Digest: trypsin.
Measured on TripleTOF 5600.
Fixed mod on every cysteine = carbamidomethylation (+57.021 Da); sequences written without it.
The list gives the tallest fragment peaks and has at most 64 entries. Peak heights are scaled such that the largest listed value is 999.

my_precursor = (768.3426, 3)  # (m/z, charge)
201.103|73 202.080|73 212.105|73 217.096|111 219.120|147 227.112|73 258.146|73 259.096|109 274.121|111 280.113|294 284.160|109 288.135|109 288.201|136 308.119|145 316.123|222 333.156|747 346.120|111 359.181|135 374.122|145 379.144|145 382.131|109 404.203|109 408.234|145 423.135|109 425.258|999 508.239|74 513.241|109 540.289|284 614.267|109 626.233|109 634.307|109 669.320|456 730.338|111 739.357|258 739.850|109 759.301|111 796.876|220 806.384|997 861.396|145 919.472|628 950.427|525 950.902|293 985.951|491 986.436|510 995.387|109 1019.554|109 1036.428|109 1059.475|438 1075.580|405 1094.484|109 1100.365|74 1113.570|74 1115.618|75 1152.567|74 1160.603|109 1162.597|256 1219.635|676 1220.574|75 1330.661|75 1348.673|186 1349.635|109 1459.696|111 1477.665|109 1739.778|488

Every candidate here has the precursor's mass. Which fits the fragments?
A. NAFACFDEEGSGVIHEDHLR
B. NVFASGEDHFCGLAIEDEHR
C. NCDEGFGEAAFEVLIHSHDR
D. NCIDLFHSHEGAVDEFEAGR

Select A (NAFACFDEEGSGVIHEDHLR). Looking at matched b and y ions, we get 17 for A, 0 for B, 0 for C and 1 for D.

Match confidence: very strong, 99%
Explained peaks:
m/z 288.201: y2
m/z 425.258: y3
m/z 540.289: y4
m/z 669.320: y5
m/z 806.384: y6
m/z 919.472: y7
m/z 1075.580: y9
m/z 1162.597: y10
m/z 1219.635: y11
m/z 1348.673: y12
m/z 739.357: y13²⁺
m/z 796.876: y14²⁺
m/z 1739.778: y15
m/z 950.427: y16²⁺
m/z 985.951: y17²⁺
m/z 1059.475: y18²⁺
m/z 333.156: b3
m/z 408.234: y3-NH3
m/z 1330.661: y12-H2O
m/z 1459.696: y13-H2O
m/z 730.338: y13-H2O²⁺
m/z 861.396: y15-H2O²⁺
m/z 316.123: b3-NH3
m/z 374.122: DEE internal
m/z 379.144: FAC internal
m/z 423.135: CFD internal